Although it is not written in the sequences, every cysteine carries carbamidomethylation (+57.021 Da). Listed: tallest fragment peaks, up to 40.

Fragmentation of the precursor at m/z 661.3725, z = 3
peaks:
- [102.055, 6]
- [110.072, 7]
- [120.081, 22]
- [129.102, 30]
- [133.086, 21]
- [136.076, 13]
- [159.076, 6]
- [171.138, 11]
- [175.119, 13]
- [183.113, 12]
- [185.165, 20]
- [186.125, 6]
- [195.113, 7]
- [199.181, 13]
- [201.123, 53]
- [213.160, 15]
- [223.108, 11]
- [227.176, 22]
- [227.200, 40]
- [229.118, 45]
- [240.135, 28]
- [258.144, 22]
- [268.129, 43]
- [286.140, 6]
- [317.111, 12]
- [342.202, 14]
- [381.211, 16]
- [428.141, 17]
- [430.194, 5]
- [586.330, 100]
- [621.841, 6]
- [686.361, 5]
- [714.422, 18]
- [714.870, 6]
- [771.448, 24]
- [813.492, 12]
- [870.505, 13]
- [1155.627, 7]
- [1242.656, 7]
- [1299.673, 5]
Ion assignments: 175.119 -> y1 +R, 586.330 -> y6, 714.422 -> y7 +K, 813.492 -> y8 +V, 1155.627 -> y12, 1242.656 -> y13 +S, 621.841 -> y13^2+, 686.361 -> y14^2+ +E, 229.118 -> b2 +EV, 381.211 -> b3-H2O, 102.055 -> a1, 201.123 -> a2, 240.135 -> int(GSL-H2O), 258.144 -> int(GSL), 286.140 -> int(GDL), 342.202 -> int(LVE)
First choice: EVK(+42.01)LVESGGDLVKPGGSLR
Confidence: likely, 80%
Alternative assignments: (+42.01)-EVKLVESGGDLVKPGGSLR, long shot, 5%; (+42.01)-EVKLVESGGDLVKPGGSIR, long shot, 5%

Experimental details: Sample organism: Canis lupus familiaris. Sample conditions: material: serum; extract: SCX elution 100 mM NH4HCO3. The proteins had been digested by trypsin. The mass spectrometer used for acquisition was Q Exactive.